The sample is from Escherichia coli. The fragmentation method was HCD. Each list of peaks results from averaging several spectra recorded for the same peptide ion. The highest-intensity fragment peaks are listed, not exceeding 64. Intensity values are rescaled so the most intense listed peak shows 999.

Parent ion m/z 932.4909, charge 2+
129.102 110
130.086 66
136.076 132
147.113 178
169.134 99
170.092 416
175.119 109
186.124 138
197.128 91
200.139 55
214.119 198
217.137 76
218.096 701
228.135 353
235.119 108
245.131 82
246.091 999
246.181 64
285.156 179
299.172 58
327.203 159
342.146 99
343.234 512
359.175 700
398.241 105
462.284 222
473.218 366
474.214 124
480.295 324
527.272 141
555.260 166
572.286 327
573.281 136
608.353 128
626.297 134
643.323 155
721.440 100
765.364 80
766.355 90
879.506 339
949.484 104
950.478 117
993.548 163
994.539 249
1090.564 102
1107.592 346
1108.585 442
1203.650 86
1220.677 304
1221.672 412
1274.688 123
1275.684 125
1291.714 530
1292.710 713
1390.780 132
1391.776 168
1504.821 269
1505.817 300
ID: NMINVALNN[+0.9840]GTLQHPVK
Confidence: likely, 70%
Other candidates: NMINVALN[+0.9840]NGTLQHPVK (unlikely, 30%)
The doubt is over which residue is modified.
Fragment matches (first sequence): y1+ (147.11) | y2+ (246.18) | y3+ (343.23) | y4+ (480.30) | y5+ (608.35) | y6+ (721.44) | y8+ (879.51) | y9+ (994.54) | y10+ (1108.59) | y11+ (1221.67) | y12+ (1292.71) | y13+ (1391.78) | y14+ (1505.82) | b2+ (246.09) | b3+ (359.18) | b4+ (473.22) | b5+ (572.29) | b6+ (643.32) | y1-H2O+ (129.10) | y1-NH3+ (130.09) | y4-H2O+ (462.28) | y10-H2O+ (1090.56) | y11-H2O+ (1203.65) | y12-H2O+ (1274.69) | y12-NH3+ (1275.68) | b3-NH3+ (342.15) | b5-NH3+ (555.26) | b6-NH3+ (626.30) | a2+ (218.10) | int PV-CO (169.13) | int NV-CO (186.12) | int PV (197.13) | int IN-CO (200.14) | int NV (214.12) | int MI-CO (217.14) | int IN (228.14) | int HP (235.12) | int MI (245.13) | int NVA (285.16) | int ALN (299.17) | int INV (327.20) | int INVA (398.24) | b4+ 13C (474.21) | b5+ 13C (573.28)